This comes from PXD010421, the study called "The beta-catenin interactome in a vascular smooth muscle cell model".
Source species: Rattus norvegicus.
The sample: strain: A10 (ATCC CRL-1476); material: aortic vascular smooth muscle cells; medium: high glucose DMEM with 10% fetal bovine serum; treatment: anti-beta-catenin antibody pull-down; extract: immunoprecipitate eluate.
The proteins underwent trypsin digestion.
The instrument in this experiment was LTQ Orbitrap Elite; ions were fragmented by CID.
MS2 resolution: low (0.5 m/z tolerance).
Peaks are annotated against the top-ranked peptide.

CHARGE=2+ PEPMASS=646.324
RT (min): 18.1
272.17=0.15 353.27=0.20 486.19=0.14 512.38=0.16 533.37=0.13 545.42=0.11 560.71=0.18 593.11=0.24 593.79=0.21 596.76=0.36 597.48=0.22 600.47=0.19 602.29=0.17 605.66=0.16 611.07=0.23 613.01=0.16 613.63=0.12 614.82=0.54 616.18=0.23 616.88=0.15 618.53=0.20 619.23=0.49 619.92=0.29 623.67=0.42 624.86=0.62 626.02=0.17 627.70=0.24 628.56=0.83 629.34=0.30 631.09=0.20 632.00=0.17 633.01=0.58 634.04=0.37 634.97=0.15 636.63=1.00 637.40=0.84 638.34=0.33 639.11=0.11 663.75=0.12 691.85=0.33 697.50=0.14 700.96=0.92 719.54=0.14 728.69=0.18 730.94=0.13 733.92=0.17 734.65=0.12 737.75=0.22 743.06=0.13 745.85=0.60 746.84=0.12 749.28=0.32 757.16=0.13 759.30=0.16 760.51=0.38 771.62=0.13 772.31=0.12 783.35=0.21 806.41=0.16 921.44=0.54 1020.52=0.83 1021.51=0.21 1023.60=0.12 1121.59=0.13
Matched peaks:
272.17  b2+
353.27  b3-H2O+
486.19  b4+
545.42  a5+
719.54  y7+
806.41  y8+
921.44  y9+
1020.52  y10+
1021.51  y10+ iso1
1121.59  y11+
Candidate: [Carbamidomethyl]-ITVDSTTDGPTK [0.70]
Measured neutral mass: 1290.633 Da